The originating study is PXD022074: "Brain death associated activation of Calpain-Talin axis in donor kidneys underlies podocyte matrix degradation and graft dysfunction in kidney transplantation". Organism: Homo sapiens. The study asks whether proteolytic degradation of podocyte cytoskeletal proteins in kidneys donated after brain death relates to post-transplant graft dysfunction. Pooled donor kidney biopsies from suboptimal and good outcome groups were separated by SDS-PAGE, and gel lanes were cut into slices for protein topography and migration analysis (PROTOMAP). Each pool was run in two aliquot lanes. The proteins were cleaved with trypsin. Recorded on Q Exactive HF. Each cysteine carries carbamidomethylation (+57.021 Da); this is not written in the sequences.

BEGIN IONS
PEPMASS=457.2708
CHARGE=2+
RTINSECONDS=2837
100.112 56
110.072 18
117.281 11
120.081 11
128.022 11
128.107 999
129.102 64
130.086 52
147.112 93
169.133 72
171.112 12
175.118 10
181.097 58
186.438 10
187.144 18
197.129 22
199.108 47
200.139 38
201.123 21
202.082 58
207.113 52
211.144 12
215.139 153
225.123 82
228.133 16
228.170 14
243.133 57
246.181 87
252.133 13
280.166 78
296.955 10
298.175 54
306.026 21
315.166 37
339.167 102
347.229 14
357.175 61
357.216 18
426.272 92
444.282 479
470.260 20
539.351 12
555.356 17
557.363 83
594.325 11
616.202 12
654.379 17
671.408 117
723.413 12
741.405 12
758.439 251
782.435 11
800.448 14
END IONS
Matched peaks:
| m/z | ion |
|---|---|
| 147.112 | y1 |
| 246.181 | y2 |
| 347.229 | y3 |
| 444.282 | y4 |
| 557.363 | y5 |
| 671.408 | y6 |
| 758.439 | y7 |
| 243.133 | b2 |
| 357.175 | b3 |
| 470.260 | b4 |
| 129.102 | y1-H2O |
| 130.086 | y1-NH3 |
| 228.170 | y2-H2O |
| 426.272 | y4-H2O |
| 539.351 | y5-H2O |
| 654.379 | y6-NH3 |
| 225.123 | b2-H2O |
| 339.167 | b3-H2O |
| 128.107 | a1 |
| 215.139 | a2 |
| 171.112 | internal PT-CO |
| 181.097 | internal PT-H2O |
| 199.108 | internal PT |
| 200.139 | internal NL-CO |
| 201.123 | internal TV |
| 202.082 | internal SN |
| 211.144 | internal LP |
| 228.133 | internal NL |
| 280.166 | internal PTV-H2O |
| 298.175 | internal PTV |
| 315.166 | internal SNL |
Likeliest peptide: [Acetyl]-ISNLPTVK
Assignment confidence: 0.85
Modified residues: acetylation on the N-terminus | Formula: C41H72N10O13 | Share of listed intensity explained: 88% | Observed mass: 912.527 Da | Residues the ladder does not order: none